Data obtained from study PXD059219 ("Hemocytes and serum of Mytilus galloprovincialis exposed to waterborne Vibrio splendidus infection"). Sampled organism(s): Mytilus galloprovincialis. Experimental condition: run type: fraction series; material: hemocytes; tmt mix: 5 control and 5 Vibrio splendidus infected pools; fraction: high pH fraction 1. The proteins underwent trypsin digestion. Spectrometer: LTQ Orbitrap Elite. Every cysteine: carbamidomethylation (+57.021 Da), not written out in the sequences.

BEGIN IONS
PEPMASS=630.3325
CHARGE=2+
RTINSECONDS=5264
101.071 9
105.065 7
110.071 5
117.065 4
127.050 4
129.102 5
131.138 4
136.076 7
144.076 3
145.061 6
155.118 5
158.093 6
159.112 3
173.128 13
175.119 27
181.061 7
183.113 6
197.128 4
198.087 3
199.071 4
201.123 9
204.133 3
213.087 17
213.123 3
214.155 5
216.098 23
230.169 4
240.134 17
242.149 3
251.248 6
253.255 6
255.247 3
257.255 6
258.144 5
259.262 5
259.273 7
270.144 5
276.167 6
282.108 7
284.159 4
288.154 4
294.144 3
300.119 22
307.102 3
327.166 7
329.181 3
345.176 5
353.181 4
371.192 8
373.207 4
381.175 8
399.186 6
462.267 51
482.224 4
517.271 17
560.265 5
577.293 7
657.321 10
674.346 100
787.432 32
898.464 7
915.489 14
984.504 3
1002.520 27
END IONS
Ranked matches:
1. GSLSQLPDSVTR 0.99
Elemental formula: C52H90N16O20
Calculated monoisotopic mass: 1258.6517 Da
Precursor mass error: -1.0 ppm
From protein: Heparan sulfate proteoglycan 2 (Perlecan) (MGAL_10B082162, A0A8B6H9R0)
Order taken from the database: G1-S2, S9-V10
Labelled peaks: 175.12 y(1); 276.17 y(2); 462.27 y(4); 577.29 y(5); 674.35 y(6); 787.43 y(7); 915.49 y(8); 1002.52 y(9); 145.06 b(2); 258.14 b(3); 345.18 b(4); 984.50 b(10); 158.09 y(1)-NH3; 560.27 y(5)-NH3; 657.32 y(6)-NH3; 898.46 y(8)-NH3; 127.05 b(2)-H2O; 240.13 b(3)-H2O; 327.17 b(4)-H2O; 117.07 a(2); 173.13 internal SL-CO; 183.11 internal SL-H2O; 198.09 internal SQ-H2O; 201.12 internal SL; 213.09 internal PD; 214.16 internal QL-CO; 216.10 internal SQ; 242.15 internal QL; 270.14 internal SLS-H2O; 282.11 internal PDS-H2O; 288.15 internal SLS; 300.12 internal PDS; 329.18 internal LSQ; 399.19 internal PDSV; 101.07 imm(Q)